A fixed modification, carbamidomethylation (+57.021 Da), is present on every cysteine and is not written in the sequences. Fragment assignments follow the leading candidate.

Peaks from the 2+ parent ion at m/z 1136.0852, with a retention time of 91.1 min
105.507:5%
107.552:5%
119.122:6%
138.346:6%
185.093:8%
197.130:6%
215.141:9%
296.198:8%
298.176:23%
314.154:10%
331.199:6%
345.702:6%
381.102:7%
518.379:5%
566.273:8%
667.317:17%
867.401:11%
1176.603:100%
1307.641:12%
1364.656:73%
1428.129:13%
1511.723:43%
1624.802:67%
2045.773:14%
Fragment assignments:
mz,ion
566.27,y6
667.32,y7
867.40,y9
1176.60,y12
1307.64,y13
1364.66,y14
1511.72,y15
1624.80,y16
185.09,b2-H2O
298.18,b3-H2O
197.13,PV internal
215.14,TL internal
Suggested sequence: TTLMSILFGMPVIAETGGYGGR
Conf.: 0.90
Modified residues: none
Elemental formula: C101H163N25O30S2
Theoretical neutral mass: 2270.1439 Da
Error: +5.3 ppm
Matched intensity: 81%
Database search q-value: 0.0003
Source protein: ABC transporter, ATP-binding protein (FUT82_04210, A0A0B7GYK8)
Protein positions: 47-68
Residues the ladder does not order: T1-I6, P11-I13, A14-E15, G17-R22

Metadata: The sample: material: cell pellet. Digestion of the proteins employed trypsin. Data were collected on Q Exactive.